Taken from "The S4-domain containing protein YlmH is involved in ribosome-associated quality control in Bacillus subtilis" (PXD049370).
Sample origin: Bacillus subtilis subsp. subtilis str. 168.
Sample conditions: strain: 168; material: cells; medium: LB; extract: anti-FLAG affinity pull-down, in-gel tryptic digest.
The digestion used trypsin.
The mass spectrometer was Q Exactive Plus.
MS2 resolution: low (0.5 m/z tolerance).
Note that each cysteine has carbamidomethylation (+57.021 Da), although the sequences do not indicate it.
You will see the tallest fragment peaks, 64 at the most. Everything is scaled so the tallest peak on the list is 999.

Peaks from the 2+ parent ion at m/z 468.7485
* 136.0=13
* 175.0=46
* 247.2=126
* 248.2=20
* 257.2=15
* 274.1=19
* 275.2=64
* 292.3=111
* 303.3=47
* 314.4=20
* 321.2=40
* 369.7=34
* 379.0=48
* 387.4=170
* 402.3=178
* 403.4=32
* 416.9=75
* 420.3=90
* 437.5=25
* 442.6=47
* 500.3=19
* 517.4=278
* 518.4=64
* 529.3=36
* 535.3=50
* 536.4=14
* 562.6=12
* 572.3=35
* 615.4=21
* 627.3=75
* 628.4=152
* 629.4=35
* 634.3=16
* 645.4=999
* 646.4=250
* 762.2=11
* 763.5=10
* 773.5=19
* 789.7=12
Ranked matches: {"YKQDVQR": "very high"}
Elemental formula: C40H65N13O13
Calculated mass: 935.4825 Da
Mass error: -0.0 ppm
Bonds covered: 6 of 6
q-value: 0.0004
Precursor neutral mass: 935.482 Da
Peak assignments:
y1 175.0
b2-NH3 275.2
b2 292.3
y2 303.3
y6++ 387.4
y3 or b3-H2O 402.3
b3 420.3
y4 517.4
y4 13C 518.4
b4 535.3
b4 13C 536.4
y5-H2O 627.3
y5-NH3 628.4
y5-NH3 13C 629.4
b5 634.3
y5 645.4
y5 13C 646.4